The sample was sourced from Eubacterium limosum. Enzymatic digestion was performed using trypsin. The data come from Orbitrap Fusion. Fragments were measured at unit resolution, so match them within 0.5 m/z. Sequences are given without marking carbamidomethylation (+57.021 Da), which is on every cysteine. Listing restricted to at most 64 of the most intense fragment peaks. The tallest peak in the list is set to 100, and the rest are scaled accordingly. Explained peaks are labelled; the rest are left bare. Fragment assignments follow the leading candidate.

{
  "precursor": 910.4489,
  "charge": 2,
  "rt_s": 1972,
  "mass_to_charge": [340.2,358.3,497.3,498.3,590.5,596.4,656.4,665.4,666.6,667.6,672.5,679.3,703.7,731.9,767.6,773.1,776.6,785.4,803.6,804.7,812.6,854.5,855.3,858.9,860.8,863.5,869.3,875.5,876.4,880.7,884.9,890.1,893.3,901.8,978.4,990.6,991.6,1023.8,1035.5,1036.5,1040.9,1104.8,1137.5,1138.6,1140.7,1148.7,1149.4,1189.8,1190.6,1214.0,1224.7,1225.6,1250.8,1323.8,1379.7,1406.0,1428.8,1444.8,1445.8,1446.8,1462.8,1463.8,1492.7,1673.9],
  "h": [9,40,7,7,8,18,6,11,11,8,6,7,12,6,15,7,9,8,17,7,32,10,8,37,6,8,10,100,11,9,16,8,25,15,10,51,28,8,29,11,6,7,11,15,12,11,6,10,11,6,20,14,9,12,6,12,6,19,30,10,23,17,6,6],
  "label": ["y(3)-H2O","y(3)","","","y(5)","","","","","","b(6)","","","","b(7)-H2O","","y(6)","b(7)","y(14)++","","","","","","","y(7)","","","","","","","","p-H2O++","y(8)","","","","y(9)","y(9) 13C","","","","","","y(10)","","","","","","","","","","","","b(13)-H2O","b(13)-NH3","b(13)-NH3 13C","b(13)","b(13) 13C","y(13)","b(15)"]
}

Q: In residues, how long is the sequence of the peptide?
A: Number of residues: 16.

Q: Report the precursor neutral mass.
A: M = (m/z − 1.00728) × 2 = 1818.883 Da.

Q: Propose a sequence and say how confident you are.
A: TLLNETIGDSWTMPNK
Probability correct: 99%

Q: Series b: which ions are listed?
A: b6, b7, b13 and b15.